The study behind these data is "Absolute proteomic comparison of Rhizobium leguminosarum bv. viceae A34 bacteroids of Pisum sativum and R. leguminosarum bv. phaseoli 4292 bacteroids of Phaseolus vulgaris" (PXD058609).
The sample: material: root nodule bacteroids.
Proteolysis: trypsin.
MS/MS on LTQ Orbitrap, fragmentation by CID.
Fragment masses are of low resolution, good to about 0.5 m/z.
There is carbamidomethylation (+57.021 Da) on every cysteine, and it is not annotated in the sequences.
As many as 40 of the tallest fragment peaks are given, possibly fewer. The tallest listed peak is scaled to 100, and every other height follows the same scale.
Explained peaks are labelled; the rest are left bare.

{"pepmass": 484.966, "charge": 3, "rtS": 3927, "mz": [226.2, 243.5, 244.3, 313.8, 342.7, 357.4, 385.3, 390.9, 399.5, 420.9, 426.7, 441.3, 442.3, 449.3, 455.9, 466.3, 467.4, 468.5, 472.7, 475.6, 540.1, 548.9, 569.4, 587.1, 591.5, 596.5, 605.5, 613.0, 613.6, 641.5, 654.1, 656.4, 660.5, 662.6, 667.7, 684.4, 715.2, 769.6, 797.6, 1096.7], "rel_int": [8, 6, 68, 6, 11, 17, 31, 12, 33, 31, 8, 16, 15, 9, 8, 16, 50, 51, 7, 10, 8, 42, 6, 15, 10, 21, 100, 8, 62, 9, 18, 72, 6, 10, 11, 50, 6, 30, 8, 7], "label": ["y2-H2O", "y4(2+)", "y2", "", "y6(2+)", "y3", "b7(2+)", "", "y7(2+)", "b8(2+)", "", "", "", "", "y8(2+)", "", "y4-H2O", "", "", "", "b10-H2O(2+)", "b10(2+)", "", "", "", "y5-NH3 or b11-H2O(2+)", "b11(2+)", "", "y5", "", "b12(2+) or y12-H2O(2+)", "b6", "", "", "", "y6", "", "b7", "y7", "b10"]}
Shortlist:
* KAEITLLAQQLPK (prob. 0.99)
Modified residues: none | Elemental formula: C66H117N17O19 | Calculated mass: 1451.8712 Da | Share of listed intensity explained: 74% | Residues the ladder does not order: K1-T5, P12-K13